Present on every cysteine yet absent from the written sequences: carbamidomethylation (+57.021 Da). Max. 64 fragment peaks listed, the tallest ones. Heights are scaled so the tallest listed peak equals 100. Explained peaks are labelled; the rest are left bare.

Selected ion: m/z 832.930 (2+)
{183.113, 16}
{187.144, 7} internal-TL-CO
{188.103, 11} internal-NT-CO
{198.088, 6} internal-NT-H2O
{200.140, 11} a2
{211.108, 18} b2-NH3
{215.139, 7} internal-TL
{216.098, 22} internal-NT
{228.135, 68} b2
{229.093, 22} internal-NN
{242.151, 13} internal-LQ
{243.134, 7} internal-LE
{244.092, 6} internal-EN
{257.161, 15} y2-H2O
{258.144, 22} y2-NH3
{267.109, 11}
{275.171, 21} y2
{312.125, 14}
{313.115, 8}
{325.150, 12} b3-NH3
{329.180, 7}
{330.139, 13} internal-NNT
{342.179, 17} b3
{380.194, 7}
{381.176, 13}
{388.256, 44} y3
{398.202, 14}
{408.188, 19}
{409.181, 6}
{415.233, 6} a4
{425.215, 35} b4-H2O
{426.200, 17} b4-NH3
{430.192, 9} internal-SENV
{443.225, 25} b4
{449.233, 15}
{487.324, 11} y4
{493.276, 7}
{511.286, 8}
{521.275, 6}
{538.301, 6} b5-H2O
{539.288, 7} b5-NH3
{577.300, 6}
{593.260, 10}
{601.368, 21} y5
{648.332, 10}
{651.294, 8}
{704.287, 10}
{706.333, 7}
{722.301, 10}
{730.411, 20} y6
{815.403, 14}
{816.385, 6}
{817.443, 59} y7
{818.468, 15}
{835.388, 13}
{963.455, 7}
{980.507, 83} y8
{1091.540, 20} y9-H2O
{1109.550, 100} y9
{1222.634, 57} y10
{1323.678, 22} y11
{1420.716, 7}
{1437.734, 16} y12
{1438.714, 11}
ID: LNNTLEYSENVLQK (99%)
Modifications: none | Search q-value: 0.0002

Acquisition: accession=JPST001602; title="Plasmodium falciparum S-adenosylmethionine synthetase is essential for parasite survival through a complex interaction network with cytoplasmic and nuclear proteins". Experimental condition: organism: Plasmodium falciparum; strain: NF54; extract: streptavidin pull-down of biotinylated proteins; method: nanoLC-MS/MS Orbitrap Exploris 480 DDA positive mode. For digestion, trypsin was used. Fragmentation = HCD.